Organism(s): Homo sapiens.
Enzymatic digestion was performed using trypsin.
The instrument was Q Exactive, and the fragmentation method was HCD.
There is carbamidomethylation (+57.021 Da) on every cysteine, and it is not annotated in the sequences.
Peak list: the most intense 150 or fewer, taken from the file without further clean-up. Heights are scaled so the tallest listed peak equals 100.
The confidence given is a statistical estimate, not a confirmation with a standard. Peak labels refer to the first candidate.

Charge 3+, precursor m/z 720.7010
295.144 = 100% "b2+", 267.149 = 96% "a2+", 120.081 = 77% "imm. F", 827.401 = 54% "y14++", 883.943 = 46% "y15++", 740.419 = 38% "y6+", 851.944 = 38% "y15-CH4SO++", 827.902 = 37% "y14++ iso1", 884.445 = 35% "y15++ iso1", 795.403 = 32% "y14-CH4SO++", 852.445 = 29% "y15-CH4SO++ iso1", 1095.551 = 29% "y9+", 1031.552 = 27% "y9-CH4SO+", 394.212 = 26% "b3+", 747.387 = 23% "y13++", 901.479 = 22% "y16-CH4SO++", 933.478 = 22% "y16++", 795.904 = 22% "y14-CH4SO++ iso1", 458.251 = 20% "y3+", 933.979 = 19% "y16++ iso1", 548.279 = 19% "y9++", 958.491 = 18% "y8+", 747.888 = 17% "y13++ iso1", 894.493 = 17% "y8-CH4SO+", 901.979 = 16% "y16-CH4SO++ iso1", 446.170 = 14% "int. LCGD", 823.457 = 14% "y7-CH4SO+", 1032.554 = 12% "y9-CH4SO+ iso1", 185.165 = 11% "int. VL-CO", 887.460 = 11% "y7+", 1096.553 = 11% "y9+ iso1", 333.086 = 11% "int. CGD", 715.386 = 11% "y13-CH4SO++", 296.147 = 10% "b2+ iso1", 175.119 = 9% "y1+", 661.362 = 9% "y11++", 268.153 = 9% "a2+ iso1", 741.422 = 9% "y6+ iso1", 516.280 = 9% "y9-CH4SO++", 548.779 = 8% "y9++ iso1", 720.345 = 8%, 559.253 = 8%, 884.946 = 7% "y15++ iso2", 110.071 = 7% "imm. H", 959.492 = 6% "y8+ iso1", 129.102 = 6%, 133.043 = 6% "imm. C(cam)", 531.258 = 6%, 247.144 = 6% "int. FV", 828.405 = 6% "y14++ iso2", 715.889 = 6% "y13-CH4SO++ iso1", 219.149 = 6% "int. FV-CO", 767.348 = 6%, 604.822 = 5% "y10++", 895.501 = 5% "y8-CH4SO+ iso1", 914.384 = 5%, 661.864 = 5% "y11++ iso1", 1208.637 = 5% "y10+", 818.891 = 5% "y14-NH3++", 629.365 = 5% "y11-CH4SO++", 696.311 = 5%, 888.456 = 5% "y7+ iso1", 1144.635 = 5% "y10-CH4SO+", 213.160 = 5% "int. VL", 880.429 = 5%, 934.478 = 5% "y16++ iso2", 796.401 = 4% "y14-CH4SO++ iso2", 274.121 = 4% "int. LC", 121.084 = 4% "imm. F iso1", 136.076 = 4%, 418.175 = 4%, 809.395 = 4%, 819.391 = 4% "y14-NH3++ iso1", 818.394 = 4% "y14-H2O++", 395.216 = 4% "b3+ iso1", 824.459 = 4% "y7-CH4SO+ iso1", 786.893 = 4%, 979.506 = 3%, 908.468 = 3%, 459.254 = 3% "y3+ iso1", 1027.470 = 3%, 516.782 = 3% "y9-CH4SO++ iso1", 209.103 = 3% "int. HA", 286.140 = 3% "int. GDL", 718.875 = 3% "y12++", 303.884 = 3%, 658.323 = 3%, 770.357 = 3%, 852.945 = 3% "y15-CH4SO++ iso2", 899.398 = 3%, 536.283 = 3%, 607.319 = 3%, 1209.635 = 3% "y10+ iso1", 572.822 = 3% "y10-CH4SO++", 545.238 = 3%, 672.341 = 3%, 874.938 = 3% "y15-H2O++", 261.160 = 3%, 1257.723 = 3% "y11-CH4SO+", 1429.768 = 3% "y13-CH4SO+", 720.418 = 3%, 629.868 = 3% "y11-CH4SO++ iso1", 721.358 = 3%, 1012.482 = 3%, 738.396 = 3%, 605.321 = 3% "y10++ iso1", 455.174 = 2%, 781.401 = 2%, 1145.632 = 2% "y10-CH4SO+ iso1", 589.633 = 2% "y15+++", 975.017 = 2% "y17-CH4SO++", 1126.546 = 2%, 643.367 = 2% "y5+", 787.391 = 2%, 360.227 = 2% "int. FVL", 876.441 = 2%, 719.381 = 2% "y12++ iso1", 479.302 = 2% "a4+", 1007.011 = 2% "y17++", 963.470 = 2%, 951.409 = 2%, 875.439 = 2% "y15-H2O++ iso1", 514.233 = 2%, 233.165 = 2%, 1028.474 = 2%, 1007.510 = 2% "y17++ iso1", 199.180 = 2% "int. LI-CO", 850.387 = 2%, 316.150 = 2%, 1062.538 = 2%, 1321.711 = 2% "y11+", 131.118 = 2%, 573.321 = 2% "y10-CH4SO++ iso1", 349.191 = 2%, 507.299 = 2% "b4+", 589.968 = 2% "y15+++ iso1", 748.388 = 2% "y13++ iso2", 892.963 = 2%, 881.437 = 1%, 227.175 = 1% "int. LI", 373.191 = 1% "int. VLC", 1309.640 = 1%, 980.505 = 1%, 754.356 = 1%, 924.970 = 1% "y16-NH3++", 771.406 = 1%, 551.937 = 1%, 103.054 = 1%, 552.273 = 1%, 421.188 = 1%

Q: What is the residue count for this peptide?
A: 18 amino acid residues.

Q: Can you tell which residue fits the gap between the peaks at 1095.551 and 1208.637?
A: The step is 113.086; leucine or isoleucine (L/I) has residue mass 113.084 and matches it.

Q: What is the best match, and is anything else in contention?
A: {"FFVLCGDLIHAM(+15.99)PGKPWR": "99%"}